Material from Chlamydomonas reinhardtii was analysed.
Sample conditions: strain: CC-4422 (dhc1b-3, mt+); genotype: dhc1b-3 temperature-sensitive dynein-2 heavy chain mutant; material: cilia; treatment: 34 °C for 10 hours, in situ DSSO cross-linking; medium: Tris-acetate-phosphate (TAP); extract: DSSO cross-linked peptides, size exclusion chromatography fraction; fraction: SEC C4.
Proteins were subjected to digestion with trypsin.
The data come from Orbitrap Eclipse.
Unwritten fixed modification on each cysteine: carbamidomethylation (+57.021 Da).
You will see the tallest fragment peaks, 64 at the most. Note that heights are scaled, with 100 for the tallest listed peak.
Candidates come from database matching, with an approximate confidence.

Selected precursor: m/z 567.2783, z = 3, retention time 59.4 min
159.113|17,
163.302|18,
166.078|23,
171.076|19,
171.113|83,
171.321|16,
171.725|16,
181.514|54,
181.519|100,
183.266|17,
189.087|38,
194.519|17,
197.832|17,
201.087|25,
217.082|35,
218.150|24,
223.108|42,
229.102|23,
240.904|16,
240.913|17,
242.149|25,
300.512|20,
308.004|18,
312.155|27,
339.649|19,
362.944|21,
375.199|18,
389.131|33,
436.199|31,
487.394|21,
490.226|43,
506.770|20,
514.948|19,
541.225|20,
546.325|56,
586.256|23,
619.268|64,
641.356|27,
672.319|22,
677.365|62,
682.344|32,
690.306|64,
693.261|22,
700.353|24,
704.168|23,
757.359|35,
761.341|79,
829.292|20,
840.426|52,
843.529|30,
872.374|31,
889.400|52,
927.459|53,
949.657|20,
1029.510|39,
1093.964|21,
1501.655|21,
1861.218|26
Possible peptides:
1. AVSEGDLTSYMNTLAK (prob. 90%)
Mods: none; Chemical formula: C72H118N18O27S; Theoretical neutral mass: 1698.8135 Da; Precursor error: -0.2 ppm; Explained intensity: 22%; Cleavages seen: 7 of 15; Species: Chlamydomonas reinhardtii; Precursor neutral mass: 1698.813 Da
Annotation:
159.113|17 (?),
163.302|18 (?),
166.078|23 (?),
171.076|19 (?),
171.113|83 (b2),
171.321|16 (?),
171.725|16 (?),
181.514|54 (?),
181.519|100 (?),
183.266|17 (?),
189.087|38 (?),
194.519|17 (?),
197.832|17 (?),
201.087|25 (?),
217.082|35 (?),
218.150|24 (y2),
223.108|42 (?),
229.102|23 (?),
240.904|16 (?),
240.913|17 (?),
242.149|25 (?),
300.512|20 (?),
308.004|18 (?),
312.155|27 (?),
339.649|19 (?),
362.944|21 (?),
375.199|18 (?),
389.131|33 (internal-SEGD),
436.199|31 (?),
487.394|21 (?),
490.226|43 (?),
506.770|20 (?),
514.948|19 (?),
541.225|20 (b6-H2O),
546.325|56 (y5),
586.256|23 (?),
619.268|64 (?),
641.356|27 (?),
672.319|22 (b7),
677.365|62 (y6),
682.344|32 (?),
690.306|64 (?),
693.261|22 (?),
700.353|24 (?),
704.168|23 (?),
757.359|35 (?),
761.341|79 (?),
829.292|20 (?),
840.426|52 (y7),
843.529|30 (?),
872.374|31 (?),
889.400|52 (?),
927.459|53 (y8),
949.657|20 (?),
1029.510|39 (?),
1093.964|21 (?),
1501.655|21 (?),
1861.218|26 (?)